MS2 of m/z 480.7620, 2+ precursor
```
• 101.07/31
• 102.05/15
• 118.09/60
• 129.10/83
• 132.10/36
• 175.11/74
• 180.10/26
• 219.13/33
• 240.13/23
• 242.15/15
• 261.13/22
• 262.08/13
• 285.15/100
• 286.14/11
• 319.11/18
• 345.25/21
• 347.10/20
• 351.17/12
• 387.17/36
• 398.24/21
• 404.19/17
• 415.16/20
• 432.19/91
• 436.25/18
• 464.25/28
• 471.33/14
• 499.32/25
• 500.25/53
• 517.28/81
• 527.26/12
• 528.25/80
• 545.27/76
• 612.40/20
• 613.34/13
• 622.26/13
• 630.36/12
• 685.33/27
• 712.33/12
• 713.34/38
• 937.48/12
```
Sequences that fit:
1. LM(ox)NGLIQGV (confident)
Mods: oxidation on M2
Molecular formula: C41H73N11O13S
Calculated mass: 959.5110 Da
Error: -1.6 ppm
Intensity explained: 54%
Bonds covered: 5 of 8
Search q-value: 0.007
Measured neutral mass: 959.509 Da
Residues the ladder does not order: L1-M2, N3-G4, I6-Q7
Assignments: 285.15 = y3-H2O, 432.19 = b4, 517.28 = a5, 528.25 = b5-NH3, 545.27 = b5, 175.11 = y2, 118.09 = y1, 101.07 = immonium Q, 261.13 = b2, 398.24 = y4-H2O, 415.16 = b4-NH3, 319.11 = int. M(ox)NG, 404.19 = a4, 527.26 = b5-H2O, 286.14 = y3-NH3

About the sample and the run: The sample derives from Homo sapiens. The sample: run type: fraction series; strain: SK-N-MC expressing HLA-A*02:01; material: cells; health: Ewing sarcoma; treatment: untreated; extract: HLA class I peptides (bb7.2 immunoprecipitation); fraction: 4. No protease was added before measurement. Data were collected on Orbitrap Fusion.